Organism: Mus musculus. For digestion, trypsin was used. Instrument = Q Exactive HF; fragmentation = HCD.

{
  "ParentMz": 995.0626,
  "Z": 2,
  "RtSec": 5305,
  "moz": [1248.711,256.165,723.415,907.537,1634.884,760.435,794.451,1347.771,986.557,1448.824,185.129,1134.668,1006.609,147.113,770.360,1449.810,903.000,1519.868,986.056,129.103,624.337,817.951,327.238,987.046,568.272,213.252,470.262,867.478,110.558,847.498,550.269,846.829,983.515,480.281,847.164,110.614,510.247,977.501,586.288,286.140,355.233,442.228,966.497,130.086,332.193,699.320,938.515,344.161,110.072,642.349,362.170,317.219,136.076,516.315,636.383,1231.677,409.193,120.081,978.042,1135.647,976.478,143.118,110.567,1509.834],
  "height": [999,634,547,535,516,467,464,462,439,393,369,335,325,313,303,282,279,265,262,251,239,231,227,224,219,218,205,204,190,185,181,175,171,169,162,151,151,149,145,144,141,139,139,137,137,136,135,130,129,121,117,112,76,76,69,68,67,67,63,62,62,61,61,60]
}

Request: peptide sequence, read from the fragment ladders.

From precursor m/z 995.0626 and charge 2+, the neutral mass comes to 1988.111 Da.

Reading from the C-terminal end, the y series starts at water plus a proton (19.018):
y1 147.113: +128.095 = K
y3 317.219: +170.106 = a gap (could be A + V, or G + L/I, in either order)
y4 480.281: +163.062 = Y
y5 636.383: +156.102 = R
y6 723.415: +87.032 = S
y7 794.451: +71.036 = A
y8 907.537: +113.086 = L/I
y9 1006.609: +99.072 = V
y10 1134.668: +128.059 = Q
y11 1248.711: +114.043 = N
y12 1347.771: +99.060 = V
y13 1448.824: +101.053 = T
y14 1519.868: +71.044 = A
y15 1634.884: +115.016 = D
Interval from the last y ion to the full peptide (MH+): 354.23 = a gap, left open

Starting from a proton (1.007), the b series reads from the N-terminus:
b2 185.129: +184.122 = a gap (could be A + L/I, in either order)
b3 256.165: +71.036 = A
b4 355.233: +99.068 = V
b5 470.262: +115.029 = D
b7 642.349: +172.087 = a gap (could be A + T, in either order)
b? 983.515: +341.166 = a gap, left open
b? 1509.834: +526.319 = a gap, left open

Together the steps give [184.122]AVDATVNQVLASRY[170.106]K, with each open stretch written as its mass. Each L may be isoleucine.

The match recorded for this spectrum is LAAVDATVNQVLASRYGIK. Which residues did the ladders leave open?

LA accounts for the 184.122 gap (calc. 184.121).
GI accounts for the 170.106 gap (calc. 170.106).
Total: 1988.105 Da calculated, 1988.111 Da from the precursor.

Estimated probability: 99%
Matched peaks: 147.113 (y1), 317.219 (y3), 480.281 (y4), 636.383 (y5), 723.415 (y6), 794.451 (y7), 907.537 (y8), 1006.609 (y9), 1134.668 (y10), 1248.711 (y11), 1347.771 (y12), 1448.824 (y13), 1519.868 (y14), 760.435 (y14^2), 1634.884 (y15), 817.951 (y15^2), 867.478 (y16^2), 903.000 (y17^2), 938.515 (y18^2), 185.129 (b2), 256.165 (b3), 355.233 (b4), 470.262 (b5), 642.349 (b7), 983.515 (b10), 1509.834 (b15), 129.103 (y1-H2O), 130.086 (y1-NH3), 1231.677 (y11-NH3), 624.337 (b7-H2O), 966.497 (b10-NH3), 327.238 (a4), 986.056 (prec-H2O^2), 986.557 (prec-NH3^2), 286.140 (internal AVD), 136.076 (immonium Y)